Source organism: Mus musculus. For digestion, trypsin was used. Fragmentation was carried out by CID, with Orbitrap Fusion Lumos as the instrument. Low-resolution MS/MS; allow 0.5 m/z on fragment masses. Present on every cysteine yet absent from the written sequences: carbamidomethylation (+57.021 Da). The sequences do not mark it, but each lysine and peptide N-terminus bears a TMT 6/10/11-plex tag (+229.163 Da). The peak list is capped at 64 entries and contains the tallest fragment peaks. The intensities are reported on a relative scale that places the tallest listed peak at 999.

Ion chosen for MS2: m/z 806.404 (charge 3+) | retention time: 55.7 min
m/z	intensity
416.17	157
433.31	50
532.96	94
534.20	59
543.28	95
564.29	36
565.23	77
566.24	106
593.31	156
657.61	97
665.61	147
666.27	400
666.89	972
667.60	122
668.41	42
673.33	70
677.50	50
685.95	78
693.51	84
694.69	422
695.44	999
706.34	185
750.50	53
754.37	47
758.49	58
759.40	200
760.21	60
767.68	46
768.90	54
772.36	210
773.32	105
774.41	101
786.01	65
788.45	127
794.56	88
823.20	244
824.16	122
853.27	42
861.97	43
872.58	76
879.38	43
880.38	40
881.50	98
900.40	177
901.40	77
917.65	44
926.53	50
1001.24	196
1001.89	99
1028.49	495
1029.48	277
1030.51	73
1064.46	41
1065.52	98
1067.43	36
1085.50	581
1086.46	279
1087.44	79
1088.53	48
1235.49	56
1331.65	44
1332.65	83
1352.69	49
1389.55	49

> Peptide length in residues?
Peptide length = 20 residues.

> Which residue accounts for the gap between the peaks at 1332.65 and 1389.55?
The peaks are 56.90 apart, matching glycine (G) with residue mass 57.02.

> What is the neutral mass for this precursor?
2416.190 Da, from (m/z − 1.00728) × 3.

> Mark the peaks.
b11²⁺ at 695.44, b10²⁺ at 666.89, y10 at 1085.50, y9 at 1028.49, y13²⁺ at 694.69, y10 M+1 at 1086.46, y15²⁺ at 823.20, y8 at 900.40, b18²⁺ at 1065.52, y10²⁺ or b3 at 543.28, b10 at 1332.65, b11 at 1389.55, y10-H2O at 1067.43

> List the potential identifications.
LTVDDQQAMTGQMAGDHTRL
Confidence: 90%
Other contenders: none in contention

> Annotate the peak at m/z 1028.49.
The ion y9 gives the peak at m/z 1028.49; it corresponds to the last 9 residues (QMAGDHTRL), charge 1+.

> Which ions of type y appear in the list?
y8, y9, y10, y13 and y15.